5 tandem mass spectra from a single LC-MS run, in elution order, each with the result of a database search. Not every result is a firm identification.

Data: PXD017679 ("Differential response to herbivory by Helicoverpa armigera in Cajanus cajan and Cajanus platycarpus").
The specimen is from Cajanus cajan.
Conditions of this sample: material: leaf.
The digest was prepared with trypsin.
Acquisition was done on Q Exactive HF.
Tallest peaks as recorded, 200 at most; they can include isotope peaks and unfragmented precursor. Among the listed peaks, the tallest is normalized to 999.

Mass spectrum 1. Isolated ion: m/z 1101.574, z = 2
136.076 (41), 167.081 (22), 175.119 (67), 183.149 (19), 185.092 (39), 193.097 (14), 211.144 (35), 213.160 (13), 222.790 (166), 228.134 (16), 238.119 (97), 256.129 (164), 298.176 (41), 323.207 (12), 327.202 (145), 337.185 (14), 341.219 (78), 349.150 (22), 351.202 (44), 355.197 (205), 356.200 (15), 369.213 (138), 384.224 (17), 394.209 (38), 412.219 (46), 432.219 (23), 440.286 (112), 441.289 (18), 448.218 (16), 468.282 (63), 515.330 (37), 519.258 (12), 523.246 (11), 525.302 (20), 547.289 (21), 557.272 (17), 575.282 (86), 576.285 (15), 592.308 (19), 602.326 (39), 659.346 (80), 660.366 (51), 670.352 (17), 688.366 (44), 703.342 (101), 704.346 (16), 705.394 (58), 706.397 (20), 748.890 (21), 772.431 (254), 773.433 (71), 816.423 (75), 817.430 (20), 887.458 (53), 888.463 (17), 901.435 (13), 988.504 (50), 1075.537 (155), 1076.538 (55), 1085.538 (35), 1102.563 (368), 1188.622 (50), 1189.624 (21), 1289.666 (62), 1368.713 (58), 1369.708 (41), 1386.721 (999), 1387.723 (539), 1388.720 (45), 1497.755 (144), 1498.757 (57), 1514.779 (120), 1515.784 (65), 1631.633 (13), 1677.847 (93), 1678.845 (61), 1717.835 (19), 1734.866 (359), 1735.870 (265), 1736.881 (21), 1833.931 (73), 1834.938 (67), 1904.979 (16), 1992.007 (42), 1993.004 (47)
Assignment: not identified

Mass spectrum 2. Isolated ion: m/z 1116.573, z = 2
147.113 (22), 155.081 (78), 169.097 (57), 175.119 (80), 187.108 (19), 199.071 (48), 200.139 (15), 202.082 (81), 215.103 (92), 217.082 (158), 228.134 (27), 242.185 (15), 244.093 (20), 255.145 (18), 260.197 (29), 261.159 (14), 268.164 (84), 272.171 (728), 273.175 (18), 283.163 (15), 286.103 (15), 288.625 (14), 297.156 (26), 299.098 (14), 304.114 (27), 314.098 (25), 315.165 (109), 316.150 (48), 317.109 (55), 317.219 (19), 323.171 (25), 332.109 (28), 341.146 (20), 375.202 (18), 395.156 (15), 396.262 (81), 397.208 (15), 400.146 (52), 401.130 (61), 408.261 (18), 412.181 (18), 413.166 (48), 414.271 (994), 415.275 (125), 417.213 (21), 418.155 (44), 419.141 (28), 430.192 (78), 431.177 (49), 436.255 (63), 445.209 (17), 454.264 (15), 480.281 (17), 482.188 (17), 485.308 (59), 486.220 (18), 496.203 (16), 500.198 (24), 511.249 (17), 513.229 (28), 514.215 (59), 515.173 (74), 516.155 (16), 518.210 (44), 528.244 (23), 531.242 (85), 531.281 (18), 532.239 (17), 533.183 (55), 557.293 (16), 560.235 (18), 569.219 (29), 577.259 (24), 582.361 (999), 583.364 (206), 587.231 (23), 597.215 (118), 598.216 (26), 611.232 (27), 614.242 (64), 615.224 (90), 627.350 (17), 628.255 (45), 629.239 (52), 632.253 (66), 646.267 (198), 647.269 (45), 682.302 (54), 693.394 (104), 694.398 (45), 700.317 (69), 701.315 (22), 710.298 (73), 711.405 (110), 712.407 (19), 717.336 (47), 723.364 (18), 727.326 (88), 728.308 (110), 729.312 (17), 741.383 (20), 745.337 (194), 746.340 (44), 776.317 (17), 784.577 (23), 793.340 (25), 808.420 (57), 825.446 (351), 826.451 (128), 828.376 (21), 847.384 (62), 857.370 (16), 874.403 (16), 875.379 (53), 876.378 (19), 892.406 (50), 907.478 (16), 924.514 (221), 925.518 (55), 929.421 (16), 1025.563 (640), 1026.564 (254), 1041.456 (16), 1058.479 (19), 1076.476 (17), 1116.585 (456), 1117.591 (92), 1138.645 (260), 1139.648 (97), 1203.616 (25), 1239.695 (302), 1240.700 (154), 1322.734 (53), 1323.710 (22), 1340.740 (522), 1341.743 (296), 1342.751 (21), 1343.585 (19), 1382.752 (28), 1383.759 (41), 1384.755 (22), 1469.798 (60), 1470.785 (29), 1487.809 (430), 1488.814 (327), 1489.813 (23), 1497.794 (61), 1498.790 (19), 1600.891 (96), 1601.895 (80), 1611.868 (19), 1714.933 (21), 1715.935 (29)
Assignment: VDTN[Deamidated]SNLFTTITVNEPAPGLK
Confidence: fairly high
Next best: none
Calculated mass: 2231.1321 Da
Bond coverage: 19 of 20
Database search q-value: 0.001
Protein: Outer plastidial membrane protein porin (KK1_008467, A0A151TQF0)
Protein's organism: Cajanus cajan
Order not shown by the fragments: V1-D2
Annotated peaks:
* 147.113 = y1
* 155.081 = internal PG
* 169.097 = internal PA
* 187.108 = a2
* 199.071 = internal DT-H2O
* 200.139 = internal NL-CO
* 202.082 = internal SN
* 215.103 = b2
* 217.082 = internal DT
* 228.134 = internal NL
* 242.185 = y2-H2O
* 244.093 = internal NE
* 260.197 = y2
* 261.159 = internal LF
* 268.164 = internal PGL
* 286.103 = internal TN[Deamidated]S-H2O
* 297.156 = internal SNL-H2O
* 299.098 = internal N[Deamidated]SN-H2O
* 304.114 = internal TN[Deamidated]S
* 314.098 = internal DTN[Deamidated]-H2O
* 315.165 = internal SNL
* 316.150 = b3
* 317.109 = internal N[Deamidated]SN
* 317.219 = y3
* 323.171 = internal PAPG
* 332.109 = internal DTN[Deamidated]
* 341.146 = internal NEP
* 375.202 = internal NLF
* 396.262 = y4-H2O
* 412.181 = internal NEPA
* 413.166 = b4-H2O
* 414.271 = y4
* 415.275 = y4 iso1
* 418.155 = internal TN[Deamidated]SN
* 419.141 = internal DTN[Deamidated]S
* 430.192 = internal N[Deamidated]SNL
* 431.177 = b4
* 436.255 = internal PAPGL
* 485.308 = y5
* 500.198 = b5-H2O
* 518.210 = b5
* 582.361 = y6
* 583.364 = y6 iso1
* 614.242 = b6-H2O
* 615.224 = b6-NH3
* 632.253 = b6
* 693.394 = y7-H2O
* 694.398 = y7-H2O iso1
* 711.405 = y7
* 712.407 = y7 iso1
* 727.326 = b7-H2O
* 728.308 = b7-NH3
* 729.312 = b7-NH3 iso1
* 745.337 = b7
* 746.340 = b7 iso1
* 808.420 = y8-NH3
* 825.446 = y8
* 826.451 = y8 iso1
* 875.379 = b8-NH3
* 876.378 = b8-NH3 iso1
* 892.406 = b8
* 924.514 = y9
* 925.518 = y9 iso1
* 1025.563 = y10
* 1026.564 = y10 iso1
* 1138.645 = y11
* 1139.648 = y11 iso1
* 1239.695 = y12
* 1240.700 = y12 iso1
* 1322.734 = y13-H2O
* 1323.710 = y13-NH3
* 1340.740 = y13
* 1341.743 = y13 iso1
* 1342.751 = y13 iso2
* 1469.798 = y14-H2O
* 1487.809 = y14
* 1488.814 = y14 iso1
* 1489.813 = y14 iso2
* 1600.891 = y15
* 1601.895 = y15 iso1
* 1714.933 = y16
* 1715.935 = y16 iso1

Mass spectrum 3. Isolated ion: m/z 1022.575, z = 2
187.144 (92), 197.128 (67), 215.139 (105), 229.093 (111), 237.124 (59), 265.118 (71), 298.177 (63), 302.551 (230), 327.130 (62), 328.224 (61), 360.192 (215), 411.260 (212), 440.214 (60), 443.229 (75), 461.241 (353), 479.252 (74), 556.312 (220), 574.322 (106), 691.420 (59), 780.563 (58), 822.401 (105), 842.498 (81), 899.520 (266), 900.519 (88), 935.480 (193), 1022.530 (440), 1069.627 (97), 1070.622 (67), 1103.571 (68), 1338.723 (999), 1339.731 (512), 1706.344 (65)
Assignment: YTITLLPGDGIGPEVISVAK as its M+1 isotope
Confidence: fairly high
Next best: none
Calculated mass: 2042.1300 Da
Bond coverage: 6 of 19
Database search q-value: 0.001
Protein: 3-isopropylmalate dehydrogenase (KK1_003019, A0A151SPV9)
Protein's organism: Cajanus cajan
Order not shown by the fragments: Y1-T2, I3-T4, P7-D9, G10-I11, P13-K20
Annotated peaks:
* 187.144 = internal TI-CO
* 197.128 = internal TI-H2O
* 215.139 = internal TI
* 237.124 = a2
* 265.118 = b2
* 327.130 = internal PGDG
* 328.224 = internal ITL
* 360.192 = b3-H2O
* 440.214 = internal PGDGI
* 461.241 = b4-H2O
* 479.252 = b4
* 574.322 = b5-H2O
* 842.498 = y8
* 899.520 = y9
* 900.519 = y9 iso1
* 1069.627 = y11
* 1070.622 = y11 iso1
* 1338.723 = y14
* 1339.731 = y14 iso1

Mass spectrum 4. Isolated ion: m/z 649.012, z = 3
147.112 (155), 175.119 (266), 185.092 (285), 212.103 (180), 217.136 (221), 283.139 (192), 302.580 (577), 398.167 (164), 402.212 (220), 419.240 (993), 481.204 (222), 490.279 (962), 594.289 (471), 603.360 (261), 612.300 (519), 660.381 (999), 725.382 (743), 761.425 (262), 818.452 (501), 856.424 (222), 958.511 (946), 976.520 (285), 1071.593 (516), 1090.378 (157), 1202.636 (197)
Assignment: none found

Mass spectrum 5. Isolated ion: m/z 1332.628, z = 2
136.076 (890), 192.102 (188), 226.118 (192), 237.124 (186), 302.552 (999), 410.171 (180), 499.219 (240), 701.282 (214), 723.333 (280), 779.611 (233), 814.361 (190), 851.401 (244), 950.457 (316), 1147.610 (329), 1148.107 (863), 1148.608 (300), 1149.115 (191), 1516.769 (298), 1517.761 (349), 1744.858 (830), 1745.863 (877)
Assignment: YTYAYQEPMPVEQLVQSLC[Carbamidomethyl]DTK as its M+1 isotope
Confidence: fairly high
Next best: none
Calculated mass: 2662.2295 Da
Bond coverage: 5 of 21
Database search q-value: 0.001
Protein: Proteasome subunit alpha type (KK1_040258, A0A151R7K8)
Protein's organism: Cajanus cajan
Order not shown by the fragments: Y1-A4, Y5-E7, P8-M9, P10-L14, V15-Q16, S17-K22
Annotated peaks:
* 136.076 = immonium Y
* 237.124 = a2
* 410.171 = b3-H2O
* 499.219 = b4
* 723.333 = y6
* 950.457 = y8
* 1516.769 = y13
* 1517.761 = y13 iso1
* 1744.858 = y15
* 1745.863 = y15 iso1